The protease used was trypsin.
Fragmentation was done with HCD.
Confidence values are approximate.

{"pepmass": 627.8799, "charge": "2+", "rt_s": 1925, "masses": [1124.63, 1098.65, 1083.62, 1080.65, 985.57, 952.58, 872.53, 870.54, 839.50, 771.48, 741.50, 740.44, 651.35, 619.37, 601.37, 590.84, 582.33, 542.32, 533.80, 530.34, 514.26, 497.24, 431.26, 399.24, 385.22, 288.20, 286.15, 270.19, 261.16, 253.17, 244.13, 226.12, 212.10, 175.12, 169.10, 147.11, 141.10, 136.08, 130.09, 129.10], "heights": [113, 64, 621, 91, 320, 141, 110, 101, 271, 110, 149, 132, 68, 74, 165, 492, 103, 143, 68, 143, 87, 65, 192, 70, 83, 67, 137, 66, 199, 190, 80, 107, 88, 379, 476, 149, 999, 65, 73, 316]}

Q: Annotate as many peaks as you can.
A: 175.12 y1 | 741.50 y6 | 870.54 y7 | 985.57 y8 | 270.19 b2 | 385.22 b3 | 514.26 b4 | 740.44 b6 | 839.50 b7 | 952.58 b8 | 1080.65 b9 | 286.15 y2-NH3 | 399.24 y3-NH3 | 1124.63 y9-NH3 | 253.17 b2-NH3 | 497.24 b4-NH3 | 619.37 prec-NH3++

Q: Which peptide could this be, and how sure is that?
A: IRDEILVIQR, probability 99%

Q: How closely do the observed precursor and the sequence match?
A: Computed m/z 627.8801, giving -0.3 ppm error.

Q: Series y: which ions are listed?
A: y1, y6, y7 and y8.

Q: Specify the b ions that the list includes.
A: b2, b3, b4, b6, b7, b8 and b9.